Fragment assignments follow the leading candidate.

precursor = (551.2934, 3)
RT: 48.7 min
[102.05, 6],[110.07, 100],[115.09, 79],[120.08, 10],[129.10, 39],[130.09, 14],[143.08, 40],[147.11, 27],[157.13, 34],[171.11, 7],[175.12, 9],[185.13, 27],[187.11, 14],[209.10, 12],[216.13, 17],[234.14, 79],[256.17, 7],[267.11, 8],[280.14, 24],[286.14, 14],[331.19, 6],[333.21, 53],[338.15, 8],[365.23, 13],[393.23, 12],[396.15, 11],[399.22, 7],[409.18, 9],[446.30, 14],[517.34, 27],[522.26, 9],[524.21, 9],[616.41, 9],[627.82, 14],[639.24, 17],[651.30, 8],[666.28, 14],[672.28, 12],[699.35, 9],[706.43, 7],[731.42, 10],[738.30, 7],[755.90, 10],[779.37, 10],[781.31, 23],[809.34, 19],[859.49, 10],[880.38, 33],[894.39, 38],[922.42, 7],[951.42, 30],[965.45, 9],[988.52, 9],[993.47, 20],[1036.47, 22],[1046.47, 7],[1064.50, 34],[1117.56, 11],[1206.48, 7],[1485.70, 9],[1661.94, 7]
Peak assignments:
ion	m/z
y1	147.11
y2	234.14
y3	333.21
y4	446.30
y5	517.34
y6	616.41
y7	731.42
y9	859.49
y10	988.52
y11	1117.56
y12^2	627.82
b2	143.08
b3	256.17
b11	1036.47
y1-H2O	129.10
y1-NH3	130.09
y2-H2O	216.13
y8-NH3^2	393.23
a2	115.09
int(AI-CO)	157.13
int(VA)	171.11
int(AI)	185.13
int(VS)	187.11
int(AH)	209.10
int(HE)	267.11
int(AAH)	280.14
int(ADV)	286.14
int(AHE)	338.15
int(DVAI)	399.22
int(AAHE)	409.18
imm(E)	102.05
imm(H)	110.07
Shortlist:
1. AAIAAHEEGADVAIVSK, probability 99%
Mods: none; Elemental formula: C71H118N20O25; Precursor error: +0.4 ppm; Explained intensity: 65%; Bond coverage: 13 of 16; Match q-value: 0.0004; Precursor neutral mass: 1650.858 Da; Order not fixed by the main ion series: G9-A10

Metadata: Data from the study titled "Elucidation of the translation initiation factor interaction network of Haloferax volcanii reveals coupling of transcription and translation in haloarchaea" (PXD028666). Sample from Haloferax volcanii. Sample conditions: material: cytoplasmic extract, nickel affinity eluate; extract: His6-tag co-affinity isolation, tryptic digest. Enzyme used for proteolysis: trypsin. Instrument: LTQ Orbitrap Velos, HCD.